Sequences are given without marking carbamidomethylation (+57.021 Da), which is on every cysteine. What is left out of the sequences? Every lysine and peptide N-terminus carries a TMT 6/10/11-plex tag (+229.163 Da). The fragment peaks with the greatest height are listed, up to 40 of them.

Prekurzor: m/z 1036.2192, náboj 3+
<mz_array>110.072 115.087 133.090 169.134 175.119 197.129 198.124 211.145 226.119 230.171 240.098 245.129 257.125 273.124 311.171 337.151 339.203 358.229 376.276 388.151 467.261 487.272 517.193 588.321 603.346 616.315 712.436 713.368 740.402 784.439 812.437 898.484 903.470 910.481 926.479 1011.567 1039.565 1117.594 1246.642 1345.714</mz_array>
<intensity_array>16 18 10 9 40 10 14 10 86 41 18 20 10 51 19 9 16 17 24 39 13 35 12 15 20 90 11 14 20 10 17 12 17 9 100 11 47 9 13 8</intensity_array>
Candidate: QEEPVNIPQLQQQVETLYHSLLDR [0.99]
Modified residues: only the fixed ones | Chemical formula: C134[13C]4H221N36[15N]O44 | Explained intensity: 77% | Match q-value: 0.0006 | Protein match: Spectrin alpha chain, erythrocytic 1 (Spta1, P08032) | Residues: 1045-1068 | Protein's organism: Mus musculus | Precursor neutral mass: 3105.636 Da
Explained peaks:
imm. H: 110.072
int(PV-CO): 169.134
y1: 175.119
int(PV): 197.129
int(PQ-CO): 198.124
int(IP): 211.145
int(PQ): 226.119
intact tag: 230.171
int(QQ): 257.125
int(PVN): 311.171
int(IPQ): 339.203
b1: 358.229
int(PQLQ): 467.261
b2: 487.272
a3: 588.321
y5: 603.346
b3: 616.315
b4: 713.368
y6: 740.402
a5: 784.439
b5: 812.437
a6: 898.484
y7: 903.470
b6: 926.479
a7: 1011.567
b7: 1039.565
y9: 1117.594
y10: 1246.642
y11: 1345.714

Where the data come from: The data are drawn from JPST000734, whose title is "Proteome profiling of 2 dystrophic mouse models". The biological source of the sample is Mus musculus. Sample details: strain: C57BL/6 background; material: tibialis anterior muscle; health: mixed: healthy and Duchenne muscular dystrophy models; time: 80 weeks of age; multiplexed genotypes: wild type, mdx, mdx52 (3 mice each); fraction: IEF fraction 40. For digestion, trypsin was used. Fragment spectra were generated by HCD and measured on Q Exactive.